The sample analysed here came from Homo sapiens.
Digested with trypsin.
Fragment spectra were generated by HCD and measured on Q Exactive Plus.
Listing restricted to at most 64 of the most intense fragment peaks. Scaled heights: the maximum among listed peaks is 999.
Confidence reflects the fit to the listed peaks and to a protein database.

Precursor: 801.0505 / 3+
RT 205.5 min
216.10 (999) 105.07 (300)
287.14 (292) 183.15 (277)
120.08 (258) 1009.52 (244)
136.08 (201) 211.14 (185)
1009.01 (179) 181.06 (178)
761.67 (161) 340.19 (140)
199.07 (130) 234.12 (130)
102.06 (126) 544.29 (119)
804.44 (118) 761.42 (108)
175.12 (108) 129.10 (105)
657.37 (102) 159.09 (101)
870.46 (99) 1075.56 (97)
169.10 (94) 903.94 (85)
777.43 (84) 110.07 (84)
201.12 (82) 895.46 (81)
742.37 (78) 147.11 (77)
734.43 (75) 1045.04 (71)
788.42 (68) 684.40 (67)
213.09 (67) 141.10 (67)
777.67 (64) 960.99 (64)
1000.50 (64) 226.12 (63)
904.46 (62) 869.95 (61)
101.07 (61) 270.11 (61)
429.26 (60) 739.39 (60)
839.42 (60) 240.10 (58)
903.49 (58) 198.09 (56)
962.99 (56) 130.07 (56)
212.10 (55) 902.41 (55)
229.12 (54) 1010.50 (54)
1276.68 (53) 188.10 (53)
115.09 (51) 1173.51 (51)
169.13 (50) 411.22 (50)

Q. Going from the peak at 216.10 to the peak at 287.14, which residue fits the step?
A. Observed difference: 71.04. Matching residue: alanine (A). Residue mass: 71.04.

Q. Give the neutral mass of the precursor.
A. 2400.130 Da, from (m/z − 1.00728) × 3.

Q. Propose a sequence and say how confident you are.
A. SQAPLESSLDSLGDVFLDS[Phospho]GRK
Estimated probability: 0.99
Next best: none found

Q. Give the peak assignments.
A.
  216.10 b2
  287.14 b3
  183.15 PL-CO internal
  120.08 imm(F)
  1009.52 y19-H3PO4^2 iso1
  211.14 PL internal
  1009.01 y19-H3PO4^2
  340.19 PLE internal
  199.07 b2-NH3
  102.06 imm(E)
  544.29 y5-H3PO4
  804.44 y7-H3PO4
  129.10 y1-H2O
  657.37 y6-H3PO4
  1075.56 y10-H3PO4
  169.10 AP internal
  903.94 y17-H3PO4^2
  201.12 SL internal
  895.46 b9-H2O
  147.11 y1
  141.10 AP-CO internal
  101.07 imm(Q)
  270.11 b3-NH3
  429.26 y4-H3PO4
  839.42 y16-H3PO4^2
  198.09 b2-H2O
  902.41 y7
  229.12 LD internal
  188.10 a2
  411.22 APLE internal

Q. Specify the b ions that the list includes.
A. b2 and b3.

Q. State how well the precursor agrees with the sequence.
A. The m/z calculates to 801.0476, so the error is +3.6 ppm.

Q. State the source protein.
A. Nuclear mitotic apparatus protein 1 (NUMA1, Q14980), residues 1782 to 1803.